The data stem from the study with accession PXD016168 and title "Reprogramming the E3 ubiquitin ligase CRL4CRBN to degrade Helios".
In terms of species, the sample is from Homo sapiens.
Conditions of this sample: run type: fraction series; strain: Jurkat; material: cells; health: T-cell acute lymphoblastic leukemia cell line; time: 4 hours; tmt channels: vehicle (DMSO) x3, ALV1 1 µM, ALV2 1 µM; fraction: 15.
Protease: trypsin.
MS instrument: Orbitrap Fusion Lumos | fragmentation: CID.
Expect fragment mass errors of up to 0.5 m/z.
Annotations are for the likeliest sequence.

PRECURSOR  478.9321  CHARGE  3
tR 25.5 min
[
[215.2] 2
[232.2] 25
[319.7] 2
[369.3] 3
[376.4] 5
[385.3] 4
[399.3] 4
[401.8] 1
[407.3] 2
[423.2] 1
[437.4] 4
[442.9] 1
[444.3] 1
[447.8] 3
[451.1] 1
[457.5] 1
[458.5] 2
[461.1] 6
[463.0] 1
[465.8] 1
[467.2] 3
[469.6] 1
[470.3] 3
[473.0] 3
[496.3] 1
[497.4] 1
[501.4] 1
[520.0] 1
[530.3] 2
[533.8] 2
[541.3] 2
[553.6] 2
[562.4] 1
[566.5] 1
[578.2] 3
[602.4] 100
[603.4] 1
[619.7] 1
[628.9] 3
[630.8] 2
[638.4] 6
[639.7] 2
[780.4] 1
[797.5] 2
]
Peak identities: 232.2 -> y2 +GR, 541.3 -> y5 +PPD, 638.4 -> y6 +P, 399.3 -> b4++, 447.8 -> b5++ +P, 602.4 -> b8++ +PPD
Hits: {"[+229.1629]-RQPWPPPDGR": "confident, 99%"}
Calculated mass: 1433.7731 Da; Precursor mass error: +1.0 ppm; Intensity explained: 65%; Backbone bonds with an ion: 3 of 9; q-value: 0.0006; Taxon: Homo sapiens